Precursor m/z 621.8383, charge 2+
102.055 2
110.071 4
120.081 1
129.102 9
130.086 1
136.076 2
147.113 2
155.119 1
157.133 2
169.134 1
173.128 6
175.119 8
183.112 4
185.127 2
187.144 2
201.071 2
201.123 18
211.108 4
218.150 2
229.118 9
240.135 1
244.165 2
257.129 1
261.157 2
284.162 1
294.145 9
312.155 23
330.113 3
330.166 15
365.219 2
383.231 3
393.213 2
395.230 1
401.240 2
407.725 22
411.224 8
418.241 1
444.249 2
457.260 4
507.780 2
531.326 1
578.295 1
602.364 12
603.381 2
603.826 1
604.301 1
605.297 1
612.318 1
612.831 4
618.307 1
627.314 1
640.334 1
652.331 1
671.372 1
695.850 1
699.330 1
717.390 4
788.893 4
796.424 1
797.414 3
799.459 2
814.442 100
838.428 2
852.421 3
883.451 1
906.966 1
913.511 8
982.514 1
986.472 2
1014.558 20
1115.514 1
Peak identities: 147.113 (y1) | 814.442 (y7) | 407.725 (y7++) | 913.511 (y8) | 457.260 (y8++) | 201.123 (b2) | 330.166 (b3) | 129.102 (y1-H2O) | 130.086 (y1-NH3) | 797.414 (y7-NH3) | 183.112 (b2-H2O) | 312.155 (b3-H2O) | 411.224 (b4-H2O) | 173.128 (a2) | 612.831 (p-H2O++) | 211.108 (internal VE-H2O) | 229.118 (internal VE) | 102.055 (imm. E)
Peptide matches:
1) TVEVEIDPRGK | leaning

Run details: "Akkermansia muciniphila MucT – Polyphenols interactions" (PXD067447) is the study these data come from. Material from Akkermansia muciniphila ATCC BAA-835 was analysed. Experimental condition: strain: MucT (ATCC BAA-835); material: cells; medium: basal medium; treatment: vehicle control; time: 12 h. Enzyme: trypsin. The instrument was Orbitrap Exploris 480, and the fragmentation method was HCD.